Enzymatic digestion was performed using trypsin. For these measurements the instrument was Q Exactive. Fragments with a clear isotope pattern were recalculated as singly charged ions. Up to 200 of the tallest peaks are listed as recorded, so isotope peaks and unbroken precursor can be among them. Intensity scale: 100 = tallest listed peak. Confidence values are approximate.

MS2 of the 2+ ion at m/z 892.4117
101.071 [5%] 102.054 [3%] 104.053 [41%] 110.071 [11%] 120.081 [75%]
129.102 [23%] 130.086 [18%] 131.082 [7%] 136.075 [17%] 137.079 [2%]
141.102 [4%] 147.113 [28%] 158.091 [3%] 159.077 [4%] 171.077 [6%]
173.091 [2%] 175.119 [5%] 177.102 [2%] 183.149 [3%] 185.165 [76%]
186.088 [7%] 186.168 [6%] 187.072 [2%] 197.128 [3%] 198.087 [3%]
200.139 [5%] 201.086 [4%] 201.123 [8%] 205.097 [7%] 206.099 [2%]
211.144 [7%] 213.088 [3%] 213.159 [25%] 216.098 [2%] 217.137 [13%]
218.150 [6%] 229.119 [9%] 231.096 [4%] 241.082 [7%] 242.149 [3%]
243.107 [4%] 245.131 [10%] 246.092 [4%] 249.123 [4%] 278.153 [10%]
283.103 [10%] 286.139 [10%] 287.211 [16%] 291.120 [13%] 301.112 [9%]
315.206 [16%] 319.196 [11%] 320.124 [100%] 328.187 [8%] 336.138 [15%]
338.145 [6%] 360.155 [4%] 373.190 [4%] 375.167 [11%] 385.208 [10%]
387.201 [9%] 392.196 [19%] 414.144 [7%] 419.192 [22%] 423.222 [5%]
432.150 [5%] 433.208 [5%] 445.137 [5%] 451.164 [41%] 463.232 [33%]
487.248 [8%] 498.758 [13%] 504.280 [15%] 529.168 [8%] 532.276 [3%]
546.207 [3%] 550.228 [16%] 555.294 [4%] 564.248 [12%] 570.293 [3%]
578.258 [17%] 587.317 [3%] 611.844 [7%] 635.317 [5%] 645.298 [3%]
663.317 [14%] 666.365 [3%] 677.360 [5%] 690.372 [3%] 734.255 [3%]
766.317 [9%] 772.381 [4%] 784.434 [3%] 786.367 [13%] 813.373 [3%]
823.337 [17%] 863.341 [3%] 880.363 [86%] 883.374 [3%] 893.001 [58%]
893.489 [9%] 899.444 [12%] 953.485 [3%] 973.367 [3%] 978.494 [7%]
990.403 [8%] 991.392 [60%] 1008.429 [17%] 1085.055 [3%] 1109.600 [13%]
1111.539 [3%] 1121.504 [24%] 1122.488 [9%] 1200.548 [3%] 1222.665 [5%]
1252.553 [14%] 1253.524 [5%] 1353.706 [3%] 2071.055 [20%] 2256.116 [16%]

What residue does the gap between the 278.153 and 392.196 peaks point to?
A residue mass of 114.043, that of asparagine (N), matches the observed gap of 114.043.

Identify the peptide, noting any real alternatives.
VIDGFMIQGGGMDANMK
Chance of being right: 0.99

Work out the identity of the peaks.
y1	147.113
y2	278.153
y3	392.196
y4	463.232
y5	578.258
y7	766.317
y8	823.337
y9	880.363
y10	1008.429
y11	1121.504
y12	1252.553
b2	213.159
b3	328.187
b4	385.208
b5	532.276
b6	663.317
y1-H2O	129.102
y1-NH3	130.086
y3-NH3	375.167
y9-NH3	863.341
y10-H2O	990.403
y10-NH3	991.392
b6-H2O	645.298
a2	185.165
a5	504.280
a6	635.317
internal QG-CO	158.091
internal DA-CO	159.077
internal GF-CO	177.102
internal QG	186.088
internal DA	187.072
internal ID-CO	201.123
internal GF	205.097
internal MI-CO	217.137
internal ID	229.119
internal IQ	242.149
internal QGG	243.107
internal MI	245.131
internal NM	246.092
internal IDG	286.139
internal DAN	301.112
internal DGF	320.124
internal GFM	336.138
internal MIQ	373.190
internal IDGF	433.208
internal DGFM	451.164
immonium Q	101.071
immonium M	104.053
immonium F	120.081
a2 iso1	186.168
internal GF iso1	206.099

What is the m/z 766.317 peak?
m/z 766.317 is identified as y7, representing the last 7 residues (GMDANMK), charge 1+.